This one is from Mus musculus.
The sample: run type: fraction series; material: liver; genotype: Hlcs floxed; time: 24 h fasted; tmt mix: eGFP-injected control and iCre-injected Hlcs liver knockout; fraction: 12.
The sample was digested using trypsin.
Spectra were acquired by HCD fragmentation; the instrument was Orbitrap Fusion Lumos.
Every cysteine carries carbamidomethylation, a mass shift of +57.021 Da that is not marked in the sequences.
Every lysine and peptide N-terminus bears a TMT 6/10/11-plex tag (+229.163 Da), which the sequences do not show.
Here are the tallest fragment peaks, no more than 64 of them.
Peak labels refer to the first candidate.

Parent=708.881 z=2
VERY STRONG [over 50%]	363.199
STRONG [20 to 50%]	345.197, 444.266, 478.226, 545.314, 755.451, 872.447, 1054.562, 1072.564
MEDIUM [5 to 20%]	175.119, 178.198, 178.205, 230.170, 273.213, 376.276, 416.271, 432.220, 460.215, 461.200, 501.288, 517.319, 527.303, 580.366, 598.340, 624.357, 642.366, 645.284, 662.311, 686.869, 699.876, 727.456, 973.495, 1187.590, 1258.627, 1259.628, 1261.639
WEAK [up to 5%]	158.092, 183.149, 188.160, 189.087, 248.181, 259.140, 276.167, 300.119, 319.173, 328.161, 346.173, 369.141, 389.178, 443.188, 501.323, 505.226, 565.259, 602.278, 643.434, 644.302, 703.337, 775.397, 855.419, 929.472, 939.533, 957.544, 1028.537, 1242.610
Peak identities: 158.092 = y1-NH3; 175.119 = y1; 189.087 = ST internal; 230.170 = cleaved tag; 259.140 = y2-NH3; 276.167 = y2; 300.119 = PSD internal; 345.197 = b1; 346.173 = y3-NH3; 363.199 = y3; 416.271 = a2; 444.266 = b2; 460.215 = y4-H2O; 461.200 = y4-NH3; 478.226 = y4; 517.319 = a3; 527.303 = b3-H2O; 545.314 = b3; 565.259 = y5; 624.357 = b4-H2O; 642.366 = b4; 644.302 = y6-H2O; 645.284 = y6-NH3; 662.311 = y6; 699.876 = precursor-H2O 2+; 727.456 = a5; 755.451 = b5; 775.397 = y7; 855.419 = y8-NH3; 872.447 = y8; 939.533 = b7; 973.495 = y9; 1054.562 = b8; 1072.564 = y10
Top hit: DVTPIPSDSTR
Certainty: almost certain, 99%
Mods: only the fixed ones; Intensity explained: 75%; Backbone bonds with an ion: 10 of 10; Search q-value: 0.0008; Protein: Small ribosomal subunit protein uS11 (Rps14, P62264); Species: Mus musculus; Neutral mass: 1415.747 Da